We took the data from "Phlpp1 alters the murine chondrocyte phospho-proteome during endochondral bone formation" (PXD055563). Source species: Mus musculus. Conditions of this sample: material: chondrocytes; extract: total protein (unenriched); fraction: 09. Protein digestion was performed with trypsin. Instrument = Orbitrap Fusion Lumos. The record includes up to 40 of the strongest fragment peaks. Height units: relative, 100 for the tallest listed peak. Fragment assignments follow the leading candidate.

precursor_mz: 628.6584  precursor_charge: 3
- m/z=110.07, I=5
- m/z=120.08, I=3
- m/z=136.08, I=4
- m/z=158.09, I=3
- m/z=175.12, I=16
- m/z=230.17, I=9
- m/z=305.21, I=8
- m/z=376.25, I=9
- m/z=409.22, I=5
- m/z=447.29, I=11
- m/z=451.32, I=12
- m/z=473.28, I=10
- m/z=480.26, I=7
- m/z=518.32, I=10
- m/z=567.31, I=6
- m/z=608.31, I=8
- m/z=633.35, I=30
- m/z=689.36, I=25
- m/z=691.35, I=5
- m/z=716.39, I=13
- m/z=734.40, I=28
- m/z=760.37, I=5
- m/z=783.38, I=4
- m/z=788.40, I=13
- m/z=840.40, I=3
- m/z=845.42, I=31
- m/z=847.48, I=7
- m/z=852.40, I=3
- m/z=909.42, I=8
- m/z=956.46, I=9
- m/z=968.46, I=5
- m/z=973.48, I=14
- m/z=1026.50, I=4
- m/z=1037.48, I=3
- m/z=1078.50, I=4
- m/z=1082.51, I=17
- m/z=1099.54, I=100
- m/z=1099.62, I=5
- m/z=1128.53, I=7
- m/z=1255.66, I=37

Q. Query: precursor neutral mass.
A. 1882.953 Da; that is (m/z − 1.00728) times 3.

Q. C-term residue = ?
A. Arginine (R).

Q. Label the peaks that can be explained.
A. y1+ = 175.12; y3+ = 409.22; y4+ = 480.26; y5+ = 608.31; y7+ = 852.40; y8+ = 909.42; y9+ = 1037.48; b1+ = 376.25; b2+ = 447.29; b3+ = 518.32; b4+ = 633.35; b5+ = 734.40; b6+ = 847.48; y1-NH3+ = 158.09; y6-CH4SO+ = 691.35; y7-CH4SO+ = 788.40; y8-CH4SO+ = 845.42; y9-CH4SO+ = 973.48; b5-H2O+ = 716.39; imm Y = 136.08; cleaved tag = 305.21

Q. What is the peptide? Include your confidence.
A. {"(+304.21)-AAADTLQGPM(+15.99)QAAYR": 0.99}
Another precursor seems to contribute: (+304.21)-FDSEGQLR, 2+, precursor 628.33. Ions: y4+ = 473.28; b2+ = 567.31; y6+ = 689.36; b4+ = 783.38; b5+ = 840.40; b6+ = 968.46